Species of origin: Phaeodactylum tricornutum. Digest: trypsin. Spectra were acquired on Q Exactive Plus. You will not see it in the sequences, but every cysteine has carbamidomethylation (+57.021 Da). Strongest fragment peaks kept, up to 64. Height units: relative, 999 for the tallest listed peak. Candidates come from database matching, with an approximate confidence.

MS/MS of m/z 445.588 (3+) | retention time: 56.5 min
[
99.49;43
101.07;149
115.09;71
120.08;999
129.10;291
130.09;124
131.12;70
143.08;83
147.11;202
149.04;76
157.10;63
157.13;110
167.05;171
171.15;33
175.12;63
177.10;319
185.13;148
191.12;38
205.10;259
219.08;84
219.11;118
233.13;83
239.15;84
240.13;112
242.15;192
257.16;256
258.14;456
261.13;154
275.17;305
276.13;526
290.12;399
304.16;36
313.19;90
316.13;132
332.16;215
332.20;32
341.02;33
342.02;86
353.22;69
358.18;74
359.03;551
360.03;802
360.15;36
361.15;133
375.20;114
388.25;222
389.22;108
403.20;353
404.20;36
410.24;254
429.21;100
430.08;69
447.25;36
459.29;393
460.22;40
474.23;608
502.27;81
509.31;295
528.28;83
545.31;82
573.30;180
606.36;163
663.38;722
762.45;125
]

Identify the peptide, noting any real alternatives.
* AAM(+15.99)LAVVGFALQK	almost certain, 99%

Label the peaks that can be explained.
147.11 y1 | 275.17 y2 | 388.25 y3 | 459.29 y4 | 606.36 y5 | 663.38 y6 | 332.20 y6^2 | 762.45 y7 | 143.08 b2 | 290.12 b3 | 403.20 b4 | 474.23 b5 | 573.30 b6 | 129.10 y1-H2O | 130.09 y1-NH3 | 257.16 y2-H2O | 258.14 y2-NH3 | 410.24 b5-CH4SO | 509.31 b6-CH4SO | 115.09 a2 | 375.20 a4 | 545.31 a6 | 157.10 internal-VG | 157.13 internal-LA-CO | 177.10 internal-GF-CO | 185.13 internal-LA | 191.12 internal-FA-CO | 205.10 internal-GF | 219.08 internal-AM(+15.99) | 219.11 internal-FA | 233.13 internal-M(+15.99)L-CO | 242.15 internal-LQ | 261.13 internal-M(+15.99)L | 276.13 internal-GFA | 304.16 internal-VGF | 313.19 internal-ALQ | 332.16 internal-AM(+15.99)L | 389.22 internal-GFAL | 101.07 Imm-Q | 120.08 Imm-F